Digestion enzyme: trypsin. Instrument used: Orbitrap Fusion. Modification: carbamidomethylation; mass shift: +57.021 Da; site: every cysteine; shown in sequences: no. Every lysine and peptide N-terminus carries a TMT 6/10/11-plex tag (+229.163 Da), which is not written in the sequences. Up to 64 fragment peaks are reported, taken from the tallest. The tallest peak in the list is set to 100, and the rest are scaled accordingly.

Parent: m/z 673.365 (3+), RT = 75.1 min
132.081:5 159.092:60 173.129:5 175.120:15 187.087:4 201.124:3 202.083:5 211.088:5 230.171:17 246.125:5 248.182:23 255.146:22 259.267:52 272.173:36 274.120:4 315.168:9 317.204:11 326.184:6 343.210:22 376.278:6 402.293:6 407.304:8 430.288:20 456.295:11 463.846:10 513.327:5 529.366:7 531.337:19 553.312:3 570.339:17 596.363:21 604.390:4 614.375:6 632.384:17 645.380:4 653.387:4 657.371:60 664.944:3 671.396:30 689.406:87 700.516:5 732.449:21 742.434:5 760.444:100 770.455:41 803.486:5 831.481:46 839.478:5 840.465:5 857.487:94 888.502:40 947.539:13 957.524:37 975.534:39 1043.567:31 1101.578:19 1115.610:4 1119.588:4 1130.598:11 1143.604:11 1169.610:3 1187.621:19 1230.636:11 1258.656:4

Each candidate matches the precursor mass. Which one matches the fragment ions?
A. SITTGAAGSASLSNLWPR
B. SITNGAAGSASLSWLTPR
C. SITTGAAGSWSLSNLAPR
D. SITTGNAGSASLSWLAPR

C, peptide SITTGAAGSWSLSNLAPR. In terms of matched b and y ions, the counts are 15 for A, 6 for B, 21 for C and 9 for D.

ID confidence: very strong, 99%
Peak annotations: 760.444 b6 | 857.487 y8 | 689.406 b5 | 657.371 y6 | 159.092 W immonium | 831.481 b7 | 770.455 y7 | 888.502 b8 | 975.534 b9 | 957.524 b9-H2O | 272.173 y2 | 1043.567 y9 | 671.396 b5-H2O | 343.210 y3 | 255.146 y2-NH3 | 732.449 a6 | 430.288 b2 | 1187.621 y11 | 531.337 b3 | 230.171 intact tag | 570.339 y5 | 632.384 b4 | 175.120 y1 | 947.539 a9 | 1143.604 b10-H2O | 1230.636 b11-H2O | 1130.598 y10 | 456.295 y4 | 317.204 b1 | 315.168 int(LSN) | 402.293 a2 | 326.184 y3-NH3 | 614.375 b4-H2O | 513.327 b3-H2O | 839.478 y8-H2O | 173.129 int(SL-CO) | 742.434 b6-H2O | 202.083 int(SN) | 246.125 int(SW-CO) | 803.486 a7 | 840.465 y8-NH3 | 1258.656 y12 | 274.120 int(SW) | 604.390 a4 | 201.124 int(SL) | 1169.610 y11-H2O | 553.312 y5-NH3